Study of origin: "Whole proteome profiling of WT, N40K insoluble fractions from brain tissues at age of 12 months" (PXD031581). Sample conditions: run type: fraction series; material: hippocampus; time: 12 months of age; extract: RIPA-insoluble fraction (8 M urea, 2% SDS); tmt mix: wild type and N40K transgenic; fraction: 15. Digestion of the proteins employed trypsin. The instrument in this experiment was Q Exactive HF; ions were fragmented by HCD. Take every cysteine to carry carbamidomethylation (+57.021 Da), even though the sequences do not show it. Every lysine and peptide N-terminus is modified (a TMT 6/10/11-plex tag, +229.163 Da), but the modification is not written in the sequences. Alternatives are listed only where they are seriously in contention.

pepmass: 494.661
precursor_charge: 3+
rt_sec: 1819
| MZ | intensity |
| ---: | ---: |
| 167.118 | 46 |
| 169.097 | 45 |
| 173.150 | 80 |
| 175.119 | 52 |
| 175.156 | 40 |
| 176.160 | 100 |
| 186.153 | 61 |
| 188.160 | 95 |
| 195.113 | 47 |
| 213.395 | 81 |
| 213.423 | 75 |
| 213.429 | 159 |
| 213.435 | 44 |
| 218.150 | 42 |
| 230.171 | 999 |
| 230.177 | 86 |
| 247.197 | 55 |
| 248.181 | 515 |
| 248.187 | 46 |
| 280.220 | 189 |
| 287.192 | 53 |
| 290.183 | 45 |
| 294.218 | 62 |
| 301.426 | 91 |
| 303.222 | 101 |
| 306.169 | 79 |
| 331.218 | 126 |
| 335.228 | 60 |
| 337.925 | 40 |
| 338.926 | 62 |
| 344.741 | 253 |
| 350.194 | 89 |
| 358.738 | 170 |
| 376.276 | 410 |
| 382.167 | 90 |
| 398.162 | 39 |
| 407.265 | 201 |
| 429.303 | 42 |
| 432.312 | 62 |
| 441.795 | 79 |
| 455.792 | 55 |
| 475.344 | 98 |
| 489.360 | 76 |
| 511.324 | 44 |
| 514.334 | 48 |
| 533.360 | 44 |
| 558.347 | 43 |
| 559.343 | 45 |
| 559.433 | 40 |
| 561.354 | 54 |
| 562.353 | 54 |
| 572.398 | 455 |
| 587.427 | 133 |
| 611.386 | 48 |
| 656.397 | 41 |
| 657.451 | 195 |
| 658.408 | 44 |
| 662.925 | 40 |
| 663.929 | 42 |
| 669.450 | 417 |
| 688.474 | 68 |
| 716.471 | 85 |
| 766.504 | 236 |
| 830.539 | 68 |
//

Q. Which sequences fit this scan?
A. KEPPPVK (confident, 99%)

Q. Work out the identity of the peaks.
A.
tag ion	230.171
y3	572.398
y4	669.450
y1	376.276
y5	766.504
b3²⁺	407.265
b2²⁺	358.738
b1	587.427
y2	475.344
b2	716.471
a2	688.474
b1²⁺	294.218
y4²⁺	335.228
b4²⁺	455.792
a1	559.433

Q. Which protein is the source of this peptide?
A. EF-hand domain-containing protein 1 (Efhc1, Q9D9T8), residues 372 to 378.

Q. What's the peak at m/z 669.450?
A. You are looking at y4 at m/z 669.450, which corresponds to the last 4 residues (PPVK), charge 1+.